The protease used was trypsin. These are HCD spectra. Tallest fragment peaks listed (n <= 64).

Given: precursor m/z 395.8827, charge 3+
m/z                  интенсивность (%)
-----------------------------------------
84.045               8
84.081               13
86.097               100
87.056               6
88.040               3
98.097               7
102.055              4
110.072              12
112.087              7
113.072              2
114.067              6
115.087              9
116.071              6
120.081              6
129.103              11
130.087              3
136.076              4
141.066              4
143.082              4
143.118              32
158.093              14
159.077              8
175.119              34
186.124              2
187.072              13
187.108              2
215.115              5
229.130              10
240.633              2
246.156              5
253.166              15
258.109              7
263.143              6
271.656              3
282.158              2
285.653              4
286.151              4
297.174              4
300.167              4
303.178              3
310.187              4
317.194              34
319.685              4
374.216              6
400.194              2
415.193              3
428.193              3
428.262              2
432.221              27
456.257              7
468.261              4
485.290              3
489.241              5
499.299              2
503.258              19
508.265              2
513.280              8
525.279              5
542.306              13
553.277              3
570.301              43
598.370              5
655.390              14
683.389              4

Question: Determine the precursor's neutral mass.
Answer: 1184.626 Da, found by subtracting 1.00728 from the m/z and multiplying the difference by 3.

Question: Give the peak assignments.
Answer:
m/z 175.119: y1 +R
m/z 246.156: y2 +A
m/z 317.194: y3 +A
m/z 432.221: y4 +D
m/z 503.258: y5 +A
m/z 508.265: y9++
m/z 456.257: b3 +(cam)-IRE
m/z 570.301: b4 +N
m/z 285.653: b4++
m/z 683.389: b5 +I
m/z 158.093: y1-NH3
m/z 229.130: y2-NH3
m/z 300.167: y3-NH3
m/z 415.193: y4-NH3
m/z 310.187: b2-NH3
m/z 553.277: b4-NH3
m/z 143.118: a1
m/z 428.262: a3
m/z 542.306: a4
m/z 655.390: a5
m/z 115.087: int. AA-CO
m/z 143.082: int. AA
m/z 159.077: int. AD-CO
m/z 187.072: int. AD
m/z 258.109: int. ADA
m/z 286.151: int. RE
m/z 400.194: int. REN
m/z 513.280: int. RENI
m/z 84.045: Imm-E-H2O
m/z 86.097: Imm-L/I
m/z 87.056: Imm-N
m/z 88.040: Imm-D
m/z 102.055: Imm-E
m/z 112.087: Imm-R-NH3

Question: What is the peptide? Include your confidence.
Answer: {"(cam)-IRENIADAAR": "85%"}